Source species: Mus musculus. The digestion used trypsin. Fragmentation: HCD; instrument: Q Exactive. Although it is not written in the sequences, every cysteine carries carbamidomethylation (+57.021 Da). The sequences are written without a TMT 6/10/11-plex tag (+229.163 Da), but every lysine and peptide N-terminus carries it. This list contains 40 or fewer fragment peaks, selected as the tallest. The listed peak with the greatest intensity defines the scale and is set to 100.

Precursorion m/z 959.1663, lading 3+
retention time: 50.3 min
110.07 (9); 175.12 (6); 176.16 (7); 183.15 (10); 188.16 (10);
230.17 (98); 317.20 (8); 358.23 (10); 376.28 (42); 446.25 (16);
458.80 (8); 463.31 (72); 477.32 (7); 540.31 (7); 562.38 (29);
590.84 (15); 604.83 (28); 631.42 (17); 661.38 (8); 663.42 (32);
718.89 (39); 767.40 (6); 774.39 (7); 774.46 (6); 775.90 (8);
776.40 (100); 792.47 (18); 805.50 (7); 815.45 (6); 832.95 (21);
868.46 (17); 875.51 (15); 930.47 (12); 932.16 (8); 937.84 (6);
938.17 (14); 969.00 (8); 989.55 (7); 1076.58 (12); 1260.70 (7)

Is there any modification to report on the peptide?
Yes. Modification entry: dioxidation on M5 and oxidation on M14.

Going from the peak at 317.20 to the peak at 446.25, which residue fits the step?
The gap equals 129.05 and corresponds to glutamate (E), which has a residue mass of 129.04.

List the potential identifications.
SELKM[Dioxidation]EIDDLASNM[Oxidation]ETVSK - 0.90

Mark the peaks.
230.17 [intact tag] | 317.20 [b(1)+] | 376.28 [y(1)+] | 446.25 [b(2)+] | 458.80 [b(4)++] | 463.31 [y(2)+] | 540.31 [b(5)++] | 562.38 [y(3)+] | 604.83 [b(6)++] | 661.38 [b(7)++] | 663.42 [y(4)+] | 718.89 [b(8)++] | 767.40 [b(9)-H2O++] | 774.46 [y(5)-H2O+] | 776.40 [b(9)++] | 792.47 [y(5)+] | 832.95 [b(10)++] | 868.46 [b(11)++] | 875.51 [y(6)-CH4SO+] | 937.84 [precursor-CH4SO+++] | 938.17 [precursor-CH4SO+++ isotope] | 969.00 [b(13)++] | 989.55 [y(7)-CH4SO+] | 1076.58 [y(8)-CH4SO+] | 1260.70 [y(10)-CH4SO+]

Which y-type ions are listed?
y1, y2, y3, y4 and y5.